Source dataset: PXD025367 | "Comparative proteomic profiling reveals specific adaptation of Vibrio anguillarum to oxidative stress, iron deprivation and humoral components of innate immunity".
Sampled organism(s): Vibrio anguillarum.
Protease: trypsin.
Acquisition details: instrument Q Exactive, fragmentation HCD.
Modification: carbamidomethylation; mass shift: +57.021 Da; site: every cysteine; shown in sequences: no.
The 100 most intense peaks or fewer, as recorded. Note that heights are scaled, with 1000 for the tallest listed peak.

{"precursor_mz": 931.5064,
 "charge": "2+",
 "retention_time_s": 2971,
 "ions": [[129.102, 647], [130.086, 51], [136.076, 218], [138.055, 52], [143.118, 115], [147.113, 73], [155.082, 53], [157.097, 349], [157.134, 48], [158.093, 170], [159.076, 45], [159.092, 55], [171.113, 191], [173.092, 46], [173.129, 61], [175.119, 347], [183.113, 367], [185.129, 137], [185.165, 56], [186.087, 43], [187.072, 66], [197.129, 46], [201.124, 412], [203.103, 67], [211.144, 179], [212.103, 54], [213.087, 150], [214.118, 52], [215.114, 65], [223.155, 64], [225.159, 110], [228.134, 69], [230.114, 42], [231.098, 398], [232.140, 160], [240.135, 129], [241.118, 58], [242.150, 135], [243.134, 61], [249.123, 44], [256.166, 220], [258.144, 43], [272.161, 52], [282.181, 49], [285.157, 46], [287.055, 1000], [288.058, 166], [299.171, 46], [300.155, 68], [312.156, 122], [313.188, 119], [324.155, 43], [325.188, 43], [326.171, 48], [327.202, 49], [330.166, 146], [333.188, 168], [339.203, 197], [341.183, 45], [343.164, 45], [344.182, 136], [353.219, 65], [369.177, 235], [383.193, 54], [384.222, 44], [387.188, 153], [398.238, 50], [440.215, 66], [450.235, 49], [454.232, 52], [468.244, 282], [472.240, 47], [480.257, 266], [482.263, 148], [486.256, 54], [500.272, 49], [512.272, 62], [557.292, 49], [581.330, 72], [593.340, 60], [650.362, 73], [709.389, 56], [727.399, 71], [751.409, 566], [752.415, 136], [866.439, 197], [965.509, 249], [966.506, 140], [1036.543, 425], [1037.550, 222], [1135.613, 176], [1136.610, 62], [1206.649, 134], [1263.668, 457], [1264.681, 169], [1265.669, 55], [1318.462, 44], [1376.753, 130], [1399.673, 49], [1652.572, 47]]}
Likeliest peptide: GVVTELGAVAVDTGIFTGR [0.99]
Mods: none
Calculated monoisotopic mass: 1860.9945 Da
Explained intensity: 67%
Bond coverage: 16 of 18
Source protein: Phosphoenolpyruvate carboxykinase (ATP) (pckA, A0A191W0T9)
Residues: 49-67
Stretches of unproven order: G1-V2, T4-E5
Assigned peaks: a2 129.102; internal-LG-CO 143.118; b2 157.097; y1-NH3 158.093; internal-TG 159.076; internal-LG 171.113; internal-VT-CO 173.129; y1 175.119; internal-VT-H2O 183.113; internal-VT 201.124; internal-TE-CO 203.103; internal-TE-H2O 213.087; y2-NH3 215.114; internal-GAV 228.134; internal-TE 231.098; y2 232.140; internal-LGA 242.150; internal-EL 243.134; internal-FT 249.123; b3 256.166; internal-TGI 272.161; internal-GAVA 299.171; internal-ELG 300.155; internal-VTE-H2O 312.156; internal-TEL-H2O 326.171; internal-VTE 330.166; y3 333.188; b4-H2O 339.203; internal-TEL 344.182; internal-AVDT 387.188; b5-H2O 468.244; y4 480.257; b5 486.256; b6-H2O 581.330; y5 593.340; y6 650.362; b8-H2O 709.389; b8 727.399; y7 751.409; y7 iso1 752.415; y8 866.439; y9 965.509; y9 iso1 966.506; y10 1036.543; y10 iso1 1037.550; y11 1135.613; y11 iso1 1136.610; y12 1206.649; y13 1263.668; y13 iso1 1264.681; y14 1376.753